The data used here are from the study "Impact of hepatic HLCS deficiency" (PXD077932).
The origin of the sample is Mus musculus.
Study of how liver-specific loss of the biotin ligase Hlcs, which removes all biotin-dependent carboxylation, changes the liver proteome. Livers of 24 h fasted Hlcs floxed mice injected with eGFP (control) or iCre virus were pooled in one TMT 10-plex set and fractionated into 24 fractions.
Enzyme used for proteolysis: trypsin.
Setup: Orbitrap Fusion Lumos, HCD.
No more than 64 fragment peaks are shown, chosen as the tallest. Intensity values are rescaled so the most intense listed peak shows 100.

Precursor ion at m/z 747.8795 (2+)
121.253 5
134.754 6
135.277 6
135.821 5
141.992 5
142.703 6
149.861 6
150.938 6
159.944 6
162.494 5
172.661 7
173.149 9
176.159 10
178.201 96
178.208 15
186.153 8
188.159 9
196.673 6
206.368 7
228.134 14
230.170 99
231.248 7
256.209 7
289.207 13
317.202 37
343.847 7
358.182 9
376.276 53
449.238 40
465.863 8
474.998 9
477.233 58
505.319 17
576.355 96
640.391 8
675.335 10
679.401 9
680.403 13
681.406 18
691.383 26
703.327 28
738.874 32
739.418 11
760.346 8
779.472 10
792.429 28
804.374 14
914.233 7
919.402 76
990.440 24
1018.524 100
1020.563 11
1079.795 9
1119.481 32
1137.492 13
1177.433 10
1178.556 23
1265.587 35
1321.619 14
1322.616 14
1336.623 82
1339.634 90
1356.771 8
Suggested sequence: [+229.1629]-SC[+57.0215]PETDAEK[+229.1629], 0.99
Molecular formula: C56[13C]8H105N13[15N]2O23S
Calculated monoisotopic mass: 1493.7438 Da
Error: +0.5 ppm
Bonds covered: 7 of 8
Protein: Peroxisomal carnitine O-octanoyltransferase (Crot, Q9DC50)
Species: Mus musculus
Residues the ladder does not order: P3-E4
Peak assignments:
376.276	y1
505.319	y2
576.355	y3
691.383	y4
792.429	y5
1018.524	y7
1178.556	y8
317.202	b1
477.233	b2
703.327	b4
804.374	b5
919.402	b6
990.440	b7
1119.481	b8
289.207	a1
449.238	a2
675.335	a4
738.874	parent-H2O 2+
230.170	cleaved tag